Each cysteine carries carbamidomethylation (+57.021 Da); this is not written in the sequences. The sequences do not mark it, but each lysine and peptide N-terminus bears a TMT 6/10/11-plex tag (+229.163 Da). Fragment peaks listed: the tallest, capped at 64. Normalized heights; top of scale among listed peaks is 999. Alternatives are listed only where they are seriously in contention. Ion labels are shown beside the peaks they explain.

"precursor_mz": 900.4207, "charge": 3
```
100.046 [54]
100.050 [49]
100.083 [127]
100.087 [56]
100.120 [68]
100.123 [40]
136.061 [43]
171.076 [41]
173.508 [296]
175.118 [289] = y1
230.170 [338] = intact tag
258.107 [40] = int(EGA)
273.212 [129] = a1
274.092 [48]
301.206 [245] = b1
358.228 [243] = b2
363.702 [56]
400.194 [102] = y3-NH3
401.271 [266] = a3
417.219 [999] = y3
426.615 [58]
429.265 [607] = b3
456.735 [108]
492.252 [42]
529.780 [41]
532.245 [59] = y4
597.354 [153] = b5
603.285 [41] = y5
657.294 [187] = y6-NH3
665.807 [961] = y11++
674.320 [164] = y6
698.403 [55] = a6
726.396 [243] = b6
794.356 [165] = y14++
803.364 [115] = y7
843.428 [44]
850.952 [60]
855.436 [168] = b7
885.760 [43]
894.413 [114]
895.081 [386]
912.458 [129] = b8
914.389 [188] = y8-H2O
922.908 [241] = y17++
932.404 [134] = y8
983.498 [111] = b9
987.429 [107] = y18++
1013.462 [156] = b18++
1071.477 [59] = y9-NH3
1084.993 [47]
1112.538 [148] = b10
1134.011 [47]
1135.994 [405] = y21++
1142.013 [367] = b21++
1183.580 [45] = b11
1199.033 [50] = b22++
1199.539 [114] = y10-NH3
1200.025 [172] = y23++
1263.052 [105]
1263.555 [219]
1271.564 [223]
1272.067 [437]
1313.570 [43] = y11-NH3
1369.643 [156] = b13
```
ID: AGAPAEEGAEAADNQREEAADNQR - almost certain, 99%
Mods: only the fixed ones; Precursor mass error: +0.8 ppm; Explained intensity: 74%; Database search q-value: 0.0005; Protein: Coiled-coil domain-containing protein 8 (CCDC8, Q9H0W5); Residues: 345-368; Protein's organism: Homo sapiens; Neutral mass: 2698.240 Da

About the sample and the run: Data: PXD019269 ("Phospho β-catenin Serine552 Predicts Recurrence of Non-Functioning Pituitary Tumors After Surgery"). Biological source: Homo sapiens. The protease here was trypsin. MS2 spectra: HCD, acquired on LTQ Orbitrap.